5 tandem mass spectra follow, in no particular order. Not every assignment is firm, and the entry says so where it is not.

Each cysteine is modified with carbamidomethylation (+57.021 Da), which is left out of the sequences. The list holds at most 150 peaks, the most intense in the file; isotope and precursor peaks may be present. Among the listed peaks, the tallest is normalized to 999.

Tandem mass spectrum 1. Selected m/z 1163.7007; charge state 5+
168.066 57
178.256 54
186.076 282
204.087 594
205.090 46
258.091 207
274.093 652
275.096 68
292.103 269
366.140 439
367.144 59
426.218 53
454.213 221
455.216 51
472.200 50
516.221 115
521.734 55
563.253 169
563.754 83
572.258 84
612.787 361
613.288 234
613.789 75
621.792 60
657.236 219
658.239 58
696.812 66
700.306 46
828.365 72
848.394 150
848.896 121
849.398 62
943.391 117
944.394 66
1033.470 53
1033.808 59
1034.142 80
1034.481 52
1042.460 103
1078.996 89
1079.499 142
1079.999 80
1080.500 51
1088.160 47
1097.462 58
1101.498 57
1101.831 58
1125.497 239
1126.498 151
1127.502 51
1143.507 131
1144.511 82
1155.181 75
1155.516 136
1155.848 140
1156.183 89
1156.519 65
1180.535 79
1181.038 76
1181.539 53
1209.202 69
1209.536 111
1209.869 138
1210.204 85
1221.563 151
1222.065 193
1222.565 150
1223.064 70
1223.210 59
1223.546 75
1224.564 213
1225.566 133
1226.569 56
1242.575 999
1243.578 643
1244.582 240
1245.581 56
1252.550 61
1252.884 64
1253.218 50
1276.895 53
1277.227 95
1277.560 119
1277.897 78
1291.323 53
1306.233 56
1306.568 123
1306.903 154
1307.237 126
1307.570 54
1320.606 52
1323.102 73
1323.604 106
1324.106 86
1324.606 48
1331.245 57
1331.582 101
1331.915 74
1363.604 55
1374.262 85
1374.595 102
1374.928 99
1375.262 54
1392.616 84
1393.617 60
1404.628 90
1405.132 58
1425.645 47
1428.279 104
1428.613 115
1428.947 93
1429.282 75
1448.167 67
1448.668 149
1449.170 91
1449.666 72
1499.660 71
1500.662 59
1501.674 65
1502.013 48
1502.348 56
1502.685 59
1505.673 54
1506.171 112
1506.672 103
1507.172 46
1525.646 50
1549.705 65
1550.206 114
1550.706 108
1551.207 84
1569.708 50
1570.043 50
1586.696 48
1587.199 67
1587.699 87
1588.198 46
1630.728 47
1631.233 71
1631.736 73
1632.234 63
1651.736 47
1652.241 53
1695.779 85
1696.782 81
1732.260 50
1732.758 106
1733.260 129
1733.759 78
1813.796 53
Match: unidentified
Neutral mass: 5813.467 Da

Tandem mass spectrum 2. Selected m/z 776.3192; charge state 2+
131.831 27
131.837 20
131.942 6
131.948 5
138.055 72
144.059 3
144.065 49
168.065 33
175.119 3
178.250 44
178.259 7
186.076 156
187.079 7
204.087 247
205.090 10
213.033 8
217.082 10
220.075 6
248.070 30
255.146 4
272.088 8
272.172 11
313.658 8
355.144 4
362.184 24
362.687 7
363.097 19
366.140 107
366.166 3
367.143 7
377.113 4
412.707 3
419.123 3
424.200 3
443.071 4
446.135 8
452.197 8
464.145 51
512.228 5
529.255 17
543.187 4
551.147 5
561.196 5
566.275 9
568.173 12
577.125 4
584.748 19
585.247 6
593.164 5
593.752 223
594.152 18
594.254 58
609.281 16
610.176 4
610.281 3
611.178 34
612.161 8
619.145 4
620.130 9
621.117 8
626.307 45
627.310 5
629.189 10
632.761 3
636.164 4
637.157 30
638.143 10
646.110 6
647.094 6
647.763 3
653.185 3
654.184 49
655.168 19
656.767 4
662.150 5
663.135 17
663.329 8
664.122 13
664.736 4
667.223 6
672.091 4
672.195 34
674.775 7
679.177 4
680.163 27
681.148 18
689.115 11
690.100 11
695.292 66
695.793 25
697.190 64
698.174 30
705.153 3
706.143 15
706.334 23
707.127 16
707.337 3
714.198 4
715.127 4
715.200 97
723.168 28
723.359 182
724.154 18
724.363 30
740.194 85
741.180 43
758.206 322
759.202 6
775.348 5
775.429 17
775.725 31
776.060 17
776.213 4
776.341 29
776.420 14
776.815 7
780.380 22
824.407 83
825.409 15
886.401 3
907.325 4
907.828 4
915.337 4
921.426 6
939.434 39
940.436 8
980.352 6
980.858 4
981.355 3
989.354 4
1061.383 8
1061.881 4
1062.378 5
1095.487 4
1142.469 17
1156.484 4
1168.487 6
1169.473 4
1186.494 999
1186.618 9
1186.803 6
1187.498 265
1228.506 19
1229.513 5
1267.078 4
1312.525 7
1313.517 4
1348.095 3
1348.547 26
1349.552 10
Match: SCDTPPPCPR with O-linked sugar of composition HexNAc1Hex1 (+365.132 Da) (unlocalised)
Posterior probability: 90%
Alternative assignments: none
Neutral mass: 1550.624 Da
What each peak is: HexNAc fragment oxonium = 138.055, HexNAc fragment oxonium = 144.065, HexNAc-2H2O oxonium = 168.065, HexNAc-H2O oxonium = 186.076, HexNAc-H2O oxonium 13C = 187.079, HexNAc oxonium = 204.087, HexNAc oxonium 13C = 205.090, int(DT) = 217.082, b2 = 248.070, y2 = 272.172, int(PPC) = 355.144, y6(2+) = 362.184, y6(2+) 13C = 362.687, b3 = 363.097, HexHexNAc oxonium = 366.140, HexHexNAc oxonium 13C = 367.143, int(CDT) = 377.113, int(PPPC) = 452.197, b4 = 464.145, y4 = 529.255, Y0(2+) = 593.752, Y0(2+) 13C = 594.254, y5-NH3 = 609.281, y5-NH3 13C = 610.281, y5 = 626.307, y5 13C = 627.310, Y1(2+) = 695.292, Y1(2+) 13C = 695.793, y6-NH3 = 706.334, y6-NH3 13C = 707.337, y6 = 723.359, y6 13C = 724.363, y7 = 824.407, y7 13C = 825.409, y8 = 939.434, y8 13C = 940.436, Y0 = 1186.494, Y0 13C = 1187.498

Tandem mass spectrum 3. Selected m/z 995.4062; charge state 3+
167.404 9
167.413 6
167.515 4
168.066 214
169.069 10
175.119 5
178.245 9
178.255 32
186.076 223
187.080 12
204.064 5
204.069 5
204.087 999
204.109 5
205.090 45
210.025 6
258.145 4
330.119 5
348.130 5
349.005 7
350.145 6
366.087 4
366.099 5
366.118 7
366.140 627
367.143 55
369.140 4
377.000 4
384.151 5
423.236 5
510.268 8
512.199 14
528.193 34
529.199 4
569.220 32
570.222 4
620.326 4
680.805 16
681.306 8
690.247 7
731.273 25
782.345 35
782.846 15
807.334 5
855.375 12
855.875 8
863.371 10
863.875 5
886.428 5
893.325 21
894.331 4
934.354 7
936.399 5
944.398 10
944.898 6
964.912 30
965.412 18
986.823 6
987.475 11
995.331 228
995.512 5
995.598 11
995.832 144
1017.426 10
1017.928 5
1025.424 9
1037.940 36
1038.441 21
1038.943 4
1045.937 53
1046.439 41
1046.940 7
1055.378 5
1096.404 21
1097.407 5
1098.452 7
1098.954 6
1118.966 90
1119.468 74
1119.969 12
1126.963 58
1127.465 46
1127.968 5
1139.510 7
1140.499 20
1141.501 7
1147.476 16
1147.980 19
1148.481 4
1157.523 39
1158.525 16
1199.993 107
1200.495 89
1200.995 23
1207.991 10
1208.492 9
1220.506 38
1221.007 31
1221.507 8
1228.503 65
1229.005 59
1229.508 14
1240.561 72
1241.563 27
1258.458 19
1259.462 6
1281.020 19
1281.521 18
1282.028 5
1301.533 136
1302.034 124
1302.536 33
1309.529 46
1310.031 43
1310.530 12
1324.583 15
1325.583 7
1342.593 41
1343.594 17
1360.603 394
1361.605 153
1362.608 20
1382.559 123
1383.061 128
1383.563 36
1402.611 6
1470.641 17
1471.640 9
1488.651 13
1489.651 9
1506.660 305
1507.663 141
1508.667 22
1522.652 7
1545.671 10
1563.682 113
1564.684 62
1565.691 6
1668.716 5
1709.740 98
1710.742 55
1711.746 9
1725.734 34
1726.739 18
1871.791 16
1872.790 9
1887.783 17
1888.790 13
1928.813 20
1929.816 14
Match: unknown
Neutral mass: 2983.197 Da

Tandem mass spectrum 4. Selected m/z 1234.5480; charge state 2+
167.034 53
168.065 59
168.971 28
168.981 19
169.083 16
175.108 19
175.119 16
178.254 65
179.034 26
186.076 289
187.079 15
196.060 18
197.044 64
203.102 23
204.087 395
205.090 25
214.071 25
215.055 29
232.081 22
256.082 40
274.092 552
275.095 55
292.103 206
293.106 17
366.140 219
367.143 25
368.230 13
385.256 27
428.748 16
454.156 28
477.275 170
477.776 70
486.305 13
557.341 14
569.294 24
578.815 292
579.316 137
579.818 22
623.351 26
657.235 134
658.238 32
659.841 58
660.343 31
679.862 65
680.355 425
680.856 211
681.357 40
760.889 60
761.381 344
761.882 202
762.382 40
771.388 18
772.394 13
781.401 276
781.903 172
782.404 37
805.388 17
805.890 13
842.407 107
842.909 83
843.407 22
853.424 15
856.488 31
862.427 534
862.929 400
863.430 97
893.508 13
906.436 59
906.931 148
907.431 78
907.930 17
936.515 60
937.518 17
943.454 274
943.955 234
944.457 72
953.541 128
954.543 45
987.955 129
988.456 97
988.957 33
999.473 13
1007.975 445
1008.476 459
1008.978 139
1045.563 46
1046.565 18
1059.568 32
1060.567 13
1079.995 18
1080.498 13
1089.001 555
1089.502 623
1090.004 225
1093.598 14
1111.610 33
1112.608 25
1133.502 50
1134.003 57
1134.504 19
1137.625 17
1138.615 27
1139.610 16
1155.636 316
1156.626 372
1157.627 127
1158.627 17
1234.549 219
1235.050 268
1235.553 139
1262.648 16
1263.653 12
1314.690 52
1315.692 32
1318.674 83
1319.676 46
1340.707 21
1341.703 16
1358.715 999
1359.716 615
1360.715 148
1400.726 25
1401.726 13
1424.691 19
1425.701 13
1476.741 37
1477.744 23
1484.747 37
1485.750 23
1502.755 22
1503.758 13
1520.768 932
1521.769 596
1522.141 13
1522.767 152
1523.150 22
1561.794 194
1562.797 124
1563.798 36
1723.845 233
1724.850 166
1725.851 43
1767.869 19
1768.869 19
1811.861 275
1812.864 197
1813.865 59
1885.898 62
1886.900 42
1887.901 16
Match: TTPPTTATPIR, carrying O-linked sugar of composition HexNAc2Hex2NeuAc2 (+1312.455 Da) at an undetermined site
Posterior probability: 90%
Alternative assignments: none
Neutral mass: 2467.081 Da
What each peak is: HexNAc-2H2O oxonium = 168.065, a2 = 175.108, y1 = 175.119, HexNAc-H2O oxonium = 186.076, HexNAc-H2O oxonium 13C = 187.079, b2 = 203.102, HexNAc oxonium = 204.087, HexNAc oxonium 13C = 205.090, NeuAc-H2O oxonium = 274.092, NeuAc-H2O oxonium 13C = 275.095, NeuAc oxonium = 292.103, NeuAc oxonium 13C = 293.106, HexHexNAc oxonium = 366.140, HexHexNAc oxonium 13C = 367.143, y3-NH3 = 368.230, y3 = 385.256, y8(2+) = 428.748, y9(2+) = 477.275, y9(2+) 13C = 477.776, y4 = 486.305, y5 = 557.341, int(PPTTAT) = 569.294, HexHexNAcNeuAc oxonium = 657.235, HexHexNAcNeuAc oxonium 13C = 658.238, Y1(2+) = 679.862, b8 = 771.388, b8 13C = 772.394, y8 = 856.488, y9-NH3 = 936.515, y9-NH3 13C = 937.518, y9 = 953.541, y9 13C = 954.543, Y0 = 1155.636, parent(2+) = 1234.549, parent(2+) 13C = 1235.050, parent(2+) 13C2 = 1235.553, Y1 = 1358.715, Y1 13C = 1359.716, Y1 13C2 = 1360.715

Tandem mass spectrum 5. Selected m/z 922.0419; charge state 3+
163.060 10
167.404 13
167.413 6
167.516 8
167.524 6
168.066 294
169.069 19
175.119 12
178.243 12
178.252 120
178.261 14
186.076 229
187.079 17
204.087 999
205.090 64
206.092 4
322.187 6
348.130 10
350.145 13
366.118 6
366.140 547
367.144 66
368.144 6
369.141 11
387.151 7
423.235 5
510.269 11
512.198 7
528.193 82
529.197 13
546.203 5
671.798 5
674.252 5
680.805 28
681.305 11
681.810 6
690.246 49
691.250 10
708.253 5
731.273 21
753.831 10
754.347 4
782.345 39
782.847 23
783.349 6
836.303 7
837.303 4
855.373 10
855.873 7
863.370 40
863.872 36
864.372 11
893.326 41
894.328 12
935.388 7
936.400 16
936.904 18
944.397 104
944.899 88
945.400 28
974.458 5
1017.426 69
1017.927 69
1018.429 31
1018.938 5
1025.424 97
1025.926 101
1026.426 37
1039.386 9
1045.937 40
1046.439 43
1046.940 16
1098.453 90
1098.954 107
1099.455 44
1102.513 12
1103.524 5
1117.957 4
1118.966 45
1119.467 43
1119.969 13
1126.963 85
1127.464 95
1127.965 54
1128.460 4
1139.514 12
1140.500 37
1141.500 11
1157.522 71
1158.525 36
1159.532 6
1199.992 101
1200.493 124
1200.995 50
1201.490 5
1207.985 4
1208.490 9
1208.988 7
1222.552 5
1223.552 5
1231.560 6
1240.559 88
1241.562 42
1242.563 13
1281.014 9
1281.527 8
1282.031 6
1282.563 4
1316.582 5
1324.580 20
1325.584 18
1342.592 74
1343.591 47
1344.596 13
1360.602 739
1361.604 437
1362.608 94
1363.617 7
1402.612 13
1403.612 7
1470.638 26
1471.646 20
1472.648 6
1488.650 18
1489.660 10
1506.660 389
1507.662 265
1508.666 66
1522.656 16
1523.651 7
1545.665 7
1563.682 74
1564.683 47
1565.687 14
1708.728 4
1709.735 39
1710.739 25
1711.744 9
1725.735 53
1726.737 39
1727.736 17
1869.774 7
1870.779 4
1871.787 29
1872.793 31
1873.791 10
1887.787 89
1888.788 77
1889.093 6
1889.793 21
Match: EEQYNSTFR plus an N-glycan near 1591 Da; its composition is open
Posterior probability: 90%
Alternative assignments: none
Neutral mass: 2763.104 Da
What each peak is: HexNAc-2H2O oxonium = 168.066, HexNAc-2H2O oxonium 13C = 169.069, y1 = 175.119, HexNAc-H2O oxonium = 186.076, HexNAc-H2O oxonium 13C = 187.079, HexNAc oxonium = 204.087, HexNAc oxonium 13C = 205.090, HexNAc oxonium 13C2 = 206.092, HexHexNAc oxonium = 366.140, HexHexNAc oxonium 13C = 367.144, HexHexNAc oxonium 13C2 = 368.144, b3-H2O = 369.141, y4 = 510.269, Hex2HexNAc oxonium = 528.193, Hex2HexNAc oxonium 13C = 529.197, Y2+Fuc(2+) = 863.370, Y2+Fuc(2+) 13C = 863.872, Y2+Fuc(2+) 13C2 = 864.372, Y1+Fuc = 1522.656, Y1+Fuc 13C = 1523.651, Y2+Fuc = 1725.735, Y2+Fuc 13C = 1726.737, Y2+Fuc 13C2 = 1727.736

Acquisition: Species sampled: Homo sapiens. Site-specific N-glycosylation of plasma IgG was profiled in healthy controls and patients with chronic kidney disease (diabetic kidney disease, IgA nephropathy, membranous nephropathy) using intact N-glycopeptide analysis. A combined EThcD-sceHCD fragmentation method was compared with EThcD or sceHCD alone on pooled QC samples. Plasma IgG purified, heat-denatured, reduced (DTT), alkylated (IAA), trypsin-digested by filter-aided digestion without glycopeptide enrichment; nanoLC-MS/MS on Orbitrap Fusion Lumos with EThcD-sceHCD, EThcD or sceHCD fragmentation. The protease used was trypsin. Spectra were acquired by HCD fragmentation; the instrument was Orbitrap Fusion Lumos.